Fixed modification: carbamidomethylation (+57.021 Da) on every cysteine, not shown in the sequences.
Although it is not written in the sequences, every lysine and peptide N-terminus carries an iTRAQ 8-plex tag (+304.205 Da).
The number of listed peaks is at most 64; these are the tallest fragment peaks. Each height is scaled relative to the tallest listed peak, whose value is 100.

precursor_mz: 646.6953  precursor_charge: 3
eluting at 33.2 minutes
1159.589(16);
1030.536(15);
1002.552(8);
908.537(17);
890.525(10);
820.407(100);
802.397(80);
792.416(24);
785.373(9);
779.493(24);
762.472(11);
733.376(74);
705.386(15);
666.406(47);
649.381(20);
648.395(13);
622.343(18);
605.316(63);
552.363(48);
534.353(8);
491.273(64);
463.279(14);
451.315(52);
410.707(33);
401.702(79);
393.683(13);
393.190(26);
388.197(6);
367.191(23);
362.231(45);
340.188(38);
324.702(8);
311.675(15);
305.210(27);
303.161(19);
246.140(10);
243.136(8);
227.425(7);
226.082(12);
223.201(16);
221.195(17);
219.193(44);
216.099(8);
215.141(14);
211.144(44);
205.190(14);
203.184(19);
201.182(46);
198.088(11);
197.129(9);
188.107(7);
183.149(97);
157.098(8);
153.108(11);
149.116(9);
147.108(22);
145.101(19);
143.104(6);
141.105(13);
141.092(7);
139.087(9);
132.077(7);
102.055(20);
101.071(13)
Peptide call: GENQSPIELNTK, 99%
PTMs: only the fixed ones; Calculated mass: 1937.0679 Da; Precursor mass error: -2.0 ppm; Bonds covered: 10 of 11; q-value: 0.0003; Measured neutral mass: 1937.064 Da
Peak assignments:
1159.589(16) "b8";
1030.536(15) "b7";
1002.552(8) "a7";
908.537(17) "y5";
890.525(10) "y5-H2O";
820.407(100) "b5";
802.397(80) "b5-H2O";
792.416(24) "a5";
785.373(9) "none";
779.493(24) "y4";
762.472(11) "y4-NH3";
733.376(74) "b4";
705.386(15) "none";
666.406(47) "y3";
649.381(20) "y3-NH3";
648.395(13) "y3-H2O";
622.343(18) "none";
605.316(63) "b3";
552.363(48) "y2";
534.353(8) "y2-H2O";
491.273(64) "b2";
463.279(14) "a2";
451.315(52) "y1";
410.707(33) "none";
401.702(79) "none";
393.683(13) "none";
393.190(26) "none";
388.197(6) "none";
367.191(23) "none";
362.231(45) "b1";
340.188(38) "internal PIE";
324.702(8) "y3-H2O^2";
311.675(15) "none";
305.210(27) "intact tag";
303.161(19) "none";
246.140(10) "none";
243.136(8) "none";
227.425(7) "none";
226.082(12) "none";
223.201(16) "none";
221.195(17) "none";
219.193(44) "none";
216.099(8) "internal QS";
215.141(14) "none";
211.144(44) "internal PI";
205.190(14) "none";
203.184(19) "none";
201.182(46) "none";
198.088(11) "internal QS-H2O";
197.129(9) "none";
188.107(7) "none";
183.149(97) "internal PI-CO";
157.098(8) "none";
153.108(11) "none";
149.116(9) "none";
147.108(22) "none";
145.101(19) "none";
143.104(6) "none";
141.105(13) "none";
141.092(7) "none";
139.087(9) "none";
132.077(7) "none";
102.055(20) "immonium E";
101.071(13) "immonium Q"

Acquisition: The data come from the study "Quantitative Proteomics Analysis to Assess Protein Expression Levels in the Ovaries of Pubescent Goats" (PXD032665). Sample organism: Capra hircus. Sample details: strain: Anhui white goat; material: ovary; itraq mix: prepubertal and pubertal ovaries. The enzyme used for digestion was trypsin. MS/MS acquired on Q Exactive HF.